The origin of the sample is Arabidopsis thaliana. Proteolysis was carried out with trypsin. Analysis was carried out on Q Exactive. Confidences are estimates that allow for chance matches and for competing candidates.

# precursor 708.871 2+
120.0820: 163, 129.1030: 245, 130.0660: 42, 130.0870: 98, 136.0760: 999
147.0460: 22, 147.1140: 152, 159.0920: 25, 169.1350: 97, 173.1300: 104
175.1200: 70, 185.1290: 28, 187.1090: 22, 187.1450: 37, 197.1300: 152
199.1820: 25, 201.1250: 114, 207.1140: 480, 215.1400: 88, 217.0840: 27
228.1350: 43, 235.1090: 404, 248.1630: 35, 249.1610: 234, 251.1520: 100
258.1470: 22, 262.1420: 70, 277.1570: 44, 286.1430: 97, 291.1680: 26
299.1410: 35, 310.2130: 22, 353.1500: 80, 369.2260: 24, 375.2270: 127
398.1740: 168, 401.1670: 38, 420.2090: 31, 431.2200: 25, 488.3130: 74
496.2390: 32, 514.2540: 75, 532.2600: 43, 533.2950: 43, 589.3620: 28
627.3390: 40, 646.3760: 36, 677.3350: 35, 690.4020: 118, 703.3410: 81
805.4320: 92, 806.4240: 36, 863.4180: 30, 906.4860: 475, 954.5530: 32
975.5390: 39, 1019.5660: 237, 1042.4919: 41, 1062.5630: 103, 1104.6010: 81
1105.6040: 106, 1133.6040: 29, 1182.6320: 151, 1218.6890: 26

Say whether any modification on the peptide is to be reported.
None to report.

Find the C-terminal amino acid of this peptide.
Lysine, K.

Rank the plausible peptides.
AYYITDTTILDK (0.99)

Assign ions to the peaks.
136.0760 imm. Y | 207.1140 a2 | 906.4860 y8 | 235.1090 b2 | 129.1030 y1-H2O | 1019.5660 y9 | 249.1610 internal-YI-CO | 398.1740 b3 | 147.1140 y1 | 197.1300 internal-IT-H2O | 1182.6320 y10 | 375.2270 y3 | 690.4020 y6 | 130.0870 y1-NH3 | 805.4320 y7 | 215.1400 internal-IT | 488.3130 y4 | 262.1420 y2 | 277.1570 internal-YI | 187.1450 internal-IT-CO | 589.3620 y5 | 217.0840 internal-TD | 431.2200 internal-ITDT

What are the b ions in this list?
b2 and b3.